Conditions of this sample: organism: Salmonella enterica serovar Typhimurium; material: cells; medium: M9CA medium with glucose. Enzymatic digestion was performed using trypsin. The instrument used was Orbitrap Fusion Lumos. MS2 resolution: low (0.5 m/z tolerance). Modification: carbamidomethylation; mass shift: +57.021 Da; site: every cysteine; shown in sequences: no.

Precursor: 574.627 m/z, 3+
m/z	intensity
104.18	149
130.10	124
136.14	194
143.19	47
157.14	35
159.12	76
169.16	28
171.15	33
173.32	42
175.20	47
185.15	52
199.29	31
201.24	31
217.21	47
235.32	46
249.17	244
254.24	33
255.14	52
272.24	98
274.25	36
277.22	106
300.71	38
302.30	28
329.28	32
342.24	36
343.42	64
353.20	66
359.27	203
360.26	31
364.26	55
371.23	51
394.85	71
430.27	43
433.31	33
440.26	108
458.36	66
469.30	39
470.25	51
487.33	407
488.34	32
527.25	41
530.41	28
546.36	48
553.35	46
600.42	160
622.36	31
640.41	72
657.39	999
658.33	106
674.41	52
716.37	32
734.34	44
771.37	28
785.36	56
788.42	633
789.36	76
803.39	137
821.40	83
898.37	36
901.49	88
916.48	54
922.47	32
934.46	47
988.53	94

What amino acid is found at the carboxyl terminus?
R = arginine.

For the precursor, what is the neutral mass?
1720.859 Da, which is the difference m/z − 1.00728 multiplied by 3.

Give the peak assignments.
mz,ion
175.20,y1 +R
272.24,y2 +P
359.27,y3 +S
487.33,y4 +Q
600.42,y5 +I
300.71,y5²⁺
657.39,y6 +G
788.42,y7 +M
394.85,y7²⁺
901.49,y8 +I
988.53,y9 +S
277.22,b2 +YL
364.26,b3 +S
734.34,b6 +PSW
821.40,b7 +S
934.46,b8 +I
157.14,y1-H2O
254.24,y2-H2O
255.14,y2-NH3
342.24,y3-NH3
469.30,y4-H2O
470.25,y4-NH3
640.41,y6-NH3
716.37,b6-H2O
803.39,b7-H2O
916.48,b8-H2O
249.17,a2
433.31,a4
104.18,imm M
136.14,imm Y
159.12,imm W
360.26,y3+i
488.34,y4+i
658.33,y6+i
789.36,y7+i

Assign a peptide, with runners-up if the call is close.
* YLSPSWSIMGIQSPR (confidence 99%)

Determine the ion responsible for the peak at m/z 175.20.
Assignment for m/z 175.20: y1, i.e. the last residue (R), charge 1+.